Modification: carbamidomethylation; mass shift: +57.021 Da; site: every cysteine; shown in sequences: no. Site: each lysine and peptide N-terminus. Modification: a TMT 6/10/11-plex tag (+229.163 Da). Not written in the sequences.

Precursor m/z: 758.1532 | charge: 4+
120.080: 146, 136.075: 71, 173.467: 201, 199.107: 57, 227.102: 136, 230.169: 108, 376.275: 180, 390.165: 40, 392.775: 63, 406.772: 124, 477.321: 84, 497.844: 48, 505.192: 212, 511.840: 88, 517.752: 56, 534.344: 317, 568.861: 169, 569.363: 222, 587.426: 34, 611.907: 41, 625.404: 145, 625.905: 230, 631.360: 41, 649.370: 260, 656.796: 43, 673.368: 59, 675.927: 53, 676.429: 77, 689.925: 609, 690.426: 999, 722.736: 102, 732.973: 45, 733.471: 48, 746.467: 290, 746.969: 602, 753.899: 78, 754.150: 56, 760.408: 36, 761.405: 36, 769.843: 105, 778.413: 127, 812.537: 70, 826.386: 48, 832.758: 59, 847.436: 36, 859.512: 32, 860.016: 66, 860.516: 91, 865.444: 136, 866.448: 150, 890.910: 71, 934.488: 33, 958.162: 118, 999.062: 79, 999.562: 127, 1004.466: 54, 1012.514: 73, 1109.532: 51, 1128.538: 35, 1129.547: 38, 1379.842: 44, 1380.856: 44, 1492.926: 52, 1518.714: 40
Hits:
- KGPAPLNLEIPEYDFSEDGTK plus a sodium ion in place of a proton (+21.982 Da), site not determined (0.90)
What each peak is: 376.275 -> y1; 477.321 -> y2; 534.344 -> y3; 649.370 -> y4; 778.413 -> y5; 865.444 -> y6; 1012.514 -> y7; 656.796 -> y9^2; 769.843 -> y11^2; 826.386 -> y12^2; 890.910 -> y13^2; 1004.466 -> y15^2; 1109.532 -> y17^2; 587.426 -> b1; 812.537 -> b4; 406.772 -> b4^2; 511.840 -> b6^2; 568.861 -> b7^2; 625.404 -> b8^2; 689.925 -> b9^2; 746.467 -> b10^2; 859.512 -> b12^2; 631.360 -> y4-H2O; 760.408 -> y5-H2O; 847.436 -> y6-H2O; 753.899 -> prec-NH3^4; 199.107 -> internal PE-CO; 227.102 -> internal PE; 390.165 -> internal PEY; 120.080 -> imm(F); 136.075 -> imm(Y); 230.169 -> whole tag; 569.363 -> b7^2 M+1; 690.426 -> b9^2 M+1; 754.150 -> prec-NH3^4 M+1; 866.448 -> y6 M+1

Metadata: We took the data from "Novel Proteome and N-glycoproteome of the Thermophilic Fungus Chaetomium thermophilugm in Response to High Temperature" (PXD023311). Material from Thermochaetoides thermophila was analysed. Recorded for this sample: strain: CGMCC 3.17990; material: mycelium; medium: CCM medium; time: 3 days growth; temperature: 30, 50 and 55 °C mixed in one TMT set; fraction: 16. Protease used: trypsin. How were the spectra acquired? On Q Exactive Plus, using HCD.